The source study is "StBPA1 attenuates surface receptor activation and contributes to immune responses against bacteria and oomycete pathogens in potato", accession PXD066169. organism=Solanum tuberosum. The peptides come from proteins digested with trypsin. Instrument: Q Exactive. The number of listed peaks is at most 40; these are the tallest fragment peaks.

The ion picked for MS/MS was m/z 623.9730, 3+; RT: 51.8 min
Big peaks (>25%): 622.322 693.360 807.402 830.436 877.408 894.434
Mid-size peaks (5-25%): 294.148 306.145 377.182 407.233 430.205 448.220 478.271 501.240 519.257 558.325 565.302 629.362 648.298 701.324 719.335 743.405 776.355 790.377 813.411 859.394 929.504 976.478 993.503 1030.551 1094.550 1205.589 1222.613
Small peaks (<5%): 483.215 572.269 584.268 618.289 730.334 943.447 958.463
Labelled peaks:
| m/z | ion |
|---|---|
| 294.148 | y2+ |
| 407.233 | y3+ |
| 478.271 | y4+ |
| 565.302 | y5+ |
| 622.322 | y6+ |
| 693.360 | y7+ |
| 807.402 | y8+ |
| 894.434 | y9+ |
| 993.503 | y10+ |
| 1094.550 | y11+ |
| 1222.613 | y12+ |
| 306.145 | b3+ |
| 377.182 | b4+ |
| 448.220 | b5+ |
| 519.257 | b6+ |
| 648.298 | b7+ |
| 776.355 | b8+ |
| 877.408 | b9+ |
| 976.478 | b10+ |
| 558.325 | y6-CH4SO+ |
| 629.362 | y7-CH4SO+ |
| 743.405 | y8-CH4SO+ |
| 790.377 | y8-NH3+ |
| 830.436 | y9-CH4SO+ |
| 929.504 | y10-CH4SO+ |
| 1030.551 | y11-CH4SO+ |
| 1205.589 | y12-NH3+ |
| 430.205 | b5-H2O+ |
| 501.240 | b6-H2O+ |
| 859.394 | b9-H2O+ |
| 958.463 | b10-H2O+ |
Putative peptide: SAFAAAEQTVSNAGSAIM[Oxidation]K [very strong]
Formula: C78H128N22O29S | Monoisotopic mass: 1868.8938 Da | Share of listed intensity explained: 92% | Bond coverage: 15 of 18 | Stretches of unproven order: S1-F3, M18-K19